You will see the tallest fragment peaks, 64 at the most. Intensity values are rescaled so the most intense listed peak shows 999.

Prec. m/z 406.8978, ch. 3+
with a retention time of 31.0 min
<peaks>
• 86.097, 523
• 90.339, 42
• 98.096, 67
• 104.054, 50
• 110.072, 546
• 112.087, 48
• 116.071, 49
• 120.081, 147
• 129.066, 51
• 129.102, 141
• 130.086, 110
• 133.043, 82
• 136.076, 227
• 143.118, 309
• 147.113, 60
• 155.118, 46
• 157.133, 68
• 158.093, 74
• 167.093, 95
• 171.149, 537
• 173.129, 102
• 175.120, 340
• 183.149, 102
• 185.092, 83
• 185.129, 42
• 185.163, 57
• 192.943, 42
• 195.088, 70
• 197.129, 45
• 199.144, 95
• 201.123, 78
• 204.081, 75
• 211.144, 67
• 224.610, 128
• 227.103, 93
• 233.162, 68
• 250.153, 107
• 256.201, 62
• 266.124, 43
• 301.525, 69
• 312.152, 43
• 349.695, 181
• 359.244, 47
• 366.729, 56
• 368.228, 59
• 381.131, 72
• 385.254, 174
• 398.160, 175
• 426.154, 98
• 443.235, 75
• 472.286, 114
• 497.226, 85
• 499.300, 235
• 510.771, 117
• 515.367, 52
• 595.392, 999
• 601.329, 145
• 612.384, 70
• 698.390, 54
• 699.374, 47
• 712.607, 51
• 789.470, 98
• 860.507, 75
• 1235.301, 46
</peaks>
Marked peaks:
86.097 imm(L/I)
110.072 imm(H)
112.087 imm(R-NH3)
129.066 internal AG
133.043 imm(C(cam))
158.093 y(1)-NH3
167.093 internal GH-CO
171.149 a(2)
175.120 y(1)
183.149 internal PL-CO
195.088 internal GH
199.144 b(2)
211.144 internal PL
266.124 internal AGH
366.729 y(6)^2+
368.228 y(3)-NH3
385.254 y(3)
426.154 internal C(+57.02)AGH
510.771 y(9)^2+
595.392 y(5)
789.470 y(7)
860.507 y(8)
Potential peptides:
1. VVC(+57.02)AGHPLPLR [0.99]
PTMs: carbamidomethylation on C3
Elemental formula: C54H91N17O13S
Theoretical neutral mass: 1217.6703 Da
Precursor mass error: +1.0 ppm
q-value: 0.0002
Protein match: SpoIIE family protein phosphatase (OGH68_27190, A0ABY6ICR1)
Position in protein: 766-776

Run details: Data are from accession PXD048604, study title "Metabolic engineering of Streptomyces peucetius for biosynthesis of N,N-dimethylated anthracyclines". Derived from Streptomyces peucetius subsp. caesius. Protease used: trypsin. Acquisition: HCD on Q Exactive HF.